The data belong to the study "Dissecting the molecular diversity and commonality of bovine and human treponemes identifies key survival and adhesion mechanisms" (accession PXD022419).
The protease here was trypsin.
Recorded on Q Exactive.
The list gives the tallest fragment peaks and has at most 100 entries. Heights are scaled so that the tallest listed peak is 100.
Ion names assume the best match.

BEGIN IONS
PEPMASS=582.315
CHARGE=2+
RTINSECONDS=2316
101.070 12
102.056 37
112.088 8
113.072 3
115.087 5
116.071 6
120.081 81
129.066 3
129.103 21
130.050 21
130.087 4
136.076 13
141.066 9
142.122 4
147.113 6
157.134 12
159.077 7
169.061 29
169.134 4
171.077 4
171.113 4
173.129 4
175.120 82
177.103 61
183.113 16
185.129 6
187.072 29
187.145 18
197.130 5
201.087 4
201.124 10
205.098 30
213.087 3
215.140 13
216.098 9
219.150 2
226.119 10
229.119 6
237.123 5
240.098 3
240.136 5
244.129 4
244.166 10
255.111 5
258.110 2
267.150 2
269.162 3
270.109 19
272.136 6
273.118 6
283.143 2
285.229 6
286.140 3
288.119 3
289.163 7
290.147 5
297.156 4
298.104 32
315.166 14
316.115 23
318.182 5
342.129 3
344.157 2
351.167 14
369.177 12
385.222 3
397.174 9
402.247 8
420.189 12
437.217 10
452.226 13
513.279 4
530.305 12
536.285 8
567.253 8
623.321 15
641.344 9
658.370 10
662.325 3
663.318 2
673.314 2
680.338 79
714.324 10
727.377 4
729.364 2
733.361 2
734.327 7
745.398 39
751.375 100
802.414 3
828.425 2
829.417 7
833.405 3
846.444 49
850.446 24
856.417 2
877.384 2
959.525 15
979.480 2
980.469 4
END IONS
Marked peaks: 175.120 y1, 289.163 y2, 402.247 y3, 530.305 y4, 658.370 y5, 745.398 y6, 846.444 y7, 959.525 y8, 205.098 b2, 318.182 b3, 272.136 y2-17, 385.222 y3-17, 513.279 y4-17, 641.344 y5-17, 829.417 y7-17, 177.103 a2, 344.157 internal SQQ, 101.070 imm. Q, 112.088 imm. R-17, 120.081 imm. F
Potential peptides:
* GFLTSQQLNR [0.99]
Elemental formula: C50H82N16O16
Monoisotopic mass: 1162.6095 Da
Explained intensity: 35%
Bonds covered: 8 of 9
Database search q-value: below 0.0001
Precursor neutral mass: 1162.615 Da
Residues whose order the peaks leave open: G1-F2
Likely co-fragmented peptide: EGEVAGSVFDR (2+), giving 187.072 b2, 290.147 y2, 316.115 b3, 437.217 y3, 536.285 y4, 680.338 y6, 751.375 y7, 850.446 y8, 979.480 y9